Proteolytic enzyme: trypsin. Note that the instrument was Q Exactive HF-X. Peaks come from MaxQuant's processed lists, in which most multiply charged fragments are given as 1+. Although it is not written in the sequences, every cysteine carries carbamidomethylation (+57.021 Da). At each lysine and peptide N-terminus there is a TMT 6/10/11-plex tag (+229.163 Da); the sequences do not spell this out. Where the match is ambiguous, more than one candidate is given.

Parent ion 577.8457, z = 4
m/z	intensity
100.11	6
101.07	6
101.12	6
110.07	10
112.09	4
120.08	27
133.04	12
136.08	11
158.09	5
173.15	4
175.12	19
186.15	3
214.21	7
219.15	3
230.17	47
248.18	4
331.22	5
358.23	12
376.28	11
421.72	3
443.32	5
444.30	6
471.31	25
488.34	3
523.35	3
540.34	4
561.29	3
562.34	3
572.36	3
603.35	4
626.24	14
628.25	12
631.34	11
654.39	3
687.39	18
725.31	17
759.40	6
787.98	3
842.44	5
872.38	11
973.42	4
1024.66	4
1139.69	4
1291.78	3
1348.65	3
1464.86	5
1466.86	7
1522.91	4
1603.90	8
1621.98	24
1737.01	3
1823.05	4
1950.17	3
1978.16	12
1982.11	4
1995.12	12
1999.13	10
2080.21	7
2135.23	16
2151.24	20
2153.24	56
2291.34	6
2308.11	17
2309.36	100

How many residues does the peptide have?
It contains 14 residues.

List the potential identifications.
TIQDVFKSNKEVGR
Estimated probability: 99%

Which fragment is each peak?
101.07 → Q immonium
112.09 → R-NH3 immonium
120.08 → F immonium
158.09 → y1-NH3
175.12 → y1
230.17 → intact tag
331.22 → b1
444.30 → b2
572.36 → b3
687.39 → b4
1522.91 → y9
1621.98 → y10
1737.01 → y11
1950.17 → a11
1978.16 → b11